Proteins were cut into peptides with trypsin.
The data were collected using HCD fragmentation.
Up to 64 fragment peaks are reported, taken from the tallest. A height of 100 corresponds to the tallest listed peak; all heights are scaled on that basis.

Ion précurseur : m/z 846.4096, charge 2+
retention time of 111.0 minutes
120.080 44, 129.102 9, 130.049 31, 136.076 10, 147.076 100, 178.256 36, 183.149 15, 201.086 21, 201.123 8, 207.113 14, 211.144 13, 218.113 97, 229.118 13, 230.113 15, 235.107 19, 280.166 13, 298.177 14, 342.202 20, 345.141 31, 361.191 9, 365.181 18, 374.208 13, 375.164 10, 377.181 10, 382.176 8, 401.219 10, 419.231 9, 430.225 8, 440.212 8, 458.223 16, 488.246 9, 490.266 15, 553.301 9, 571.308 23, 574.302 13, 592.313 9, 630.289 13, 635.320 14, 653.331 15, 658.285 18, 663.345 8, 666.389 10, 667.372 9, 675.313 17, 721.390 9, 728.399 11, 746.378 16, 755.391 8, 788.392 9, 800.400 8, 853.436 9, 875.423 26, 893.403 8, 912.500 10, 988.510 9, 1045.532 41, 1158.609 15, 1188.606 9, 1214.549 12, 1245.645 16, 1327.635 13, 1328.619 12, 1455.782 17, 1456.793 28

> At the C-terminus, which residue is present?
Glutamine [Q].

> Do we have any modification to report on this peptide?
No.

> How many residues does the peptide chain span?
The peptide is 15 residues long.

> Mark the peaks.
- y1, 147.08
- y2, 218.11
- y3, 365.18
- y5, 592.31
- b2, 235.11
- b3, 382.18
- b6, 653.33
- b7, 800.40
- b11, 1214.55
- b12, 1327.64
- y1-NH3, 130.05
- y2-NH3, 201.09
- b6-H2O, 635.32
- b8-H2O, 853.44
- a2, 207.11
- int. AFSA, 377.18
- int. FSAL, 419.23
- immonium F, 120.08
- immonium Y, 136.08

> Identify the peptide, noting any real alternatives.
YAFSALFANDNLFAQ
Confidence: 99%
Next best: none